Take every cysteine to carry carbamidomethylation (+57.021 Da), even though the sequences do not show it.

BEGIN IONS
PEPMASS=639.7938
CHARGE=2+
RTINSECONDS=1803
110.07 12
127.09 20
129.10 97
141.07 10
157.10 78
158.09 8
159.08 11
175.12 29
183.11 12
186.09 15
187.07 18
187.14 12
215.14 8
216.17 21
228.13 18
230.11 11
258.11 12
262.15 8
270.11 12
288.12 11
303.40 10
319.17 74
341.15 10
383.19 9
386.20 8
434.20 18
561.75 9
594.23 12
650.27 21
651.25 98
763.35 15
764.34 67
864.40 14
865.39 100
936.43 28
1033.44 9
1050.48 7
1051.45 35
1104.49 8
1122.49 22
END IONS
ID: GVAN(+0.98)ATLGCN(+0.98)GSR [99%]
Mods: deamidation on N4 and deamidation on N10
Intensity explained: 81%
Cleavages seen: 11 of 12
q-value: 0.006
Stretches of unproven order: G1-V2
Peak assignments:
175.12 y(1)
262.15 y(2)
319.17 y(3)
434.20 y(4)
594.23 y(5)
651.25 y(6)
764.34 y(7)
865.39 y(8)
936.43 y(9)
1051.45 y(10)
1122.49 y(11)
561.75 y(11)++
157.10 b(2)
228.13 b(3)
158.09 y(1)-NH3
1033.44 y(10)-H2O
1104.49 y(11)-H2O
129.10 a(2)
159.08 AN(+0.98)-CO internal
187.07 AN(+0.98) internal
187.14 TL-CO internal
215.14 TL internal
258.11 AN(+0.98)A internal
270.11 N(+0.98)AT-H2O internal
288.12 N(+0.98)AT internal

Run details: The sample comes from Methanococcus maripaludis. Cleavage enzyme: trypsin. Note that the data were acquired on Q Exactive with HCD fragmentation.